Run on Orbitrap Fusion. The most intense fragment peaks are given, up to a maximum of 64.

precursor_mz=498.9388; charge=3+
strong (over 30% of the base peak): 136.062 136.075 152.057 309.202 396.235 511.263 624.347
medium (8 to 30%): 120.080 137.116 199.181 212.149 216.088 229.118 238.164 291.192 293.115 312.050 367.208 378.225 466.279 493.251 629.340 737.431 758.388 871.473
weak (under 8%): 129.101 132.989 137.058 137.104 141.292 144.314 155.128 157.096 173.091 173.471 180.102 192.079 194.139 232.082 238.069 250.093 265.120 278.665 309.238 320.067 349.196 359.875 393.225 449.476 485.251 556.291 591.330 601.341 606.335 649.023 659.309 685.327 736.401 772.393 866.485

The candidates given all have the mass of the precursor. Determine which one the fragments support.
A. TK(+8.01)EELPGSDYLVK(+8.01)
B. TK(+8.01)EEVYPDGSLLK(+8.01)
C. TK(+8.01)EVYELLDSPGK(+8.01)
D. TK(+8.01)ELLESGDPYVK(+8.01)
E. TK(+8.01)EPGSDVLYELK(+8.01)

Option C: TK(+8.01)EVYELLDSPGK(+8.01).

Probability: 0.99
Matched peaks:
y3: 309.202
y5: 511.263
y6: 624.347
imm(Y): 136.075
y4: 396.235
y7: 737.431
b6: 758.388
y2: 212.149
b4: 466.279
y1-H2O: 137.116
b7: 871.473
b3: 367.208
internal YE: 293.115
b5: 629.340
b2: 238.164
internal EV: 229.118
y3-H2O: 291.192
y4-H2O: 378.225
y1: 155.128
b3-H2O: 349.196
y10-NH3^2: 556.291
y8: 866.485
a5: 601.341
y6-H2O: 606.335
internal YE-CO: 265.120
y2-H2O: 194.139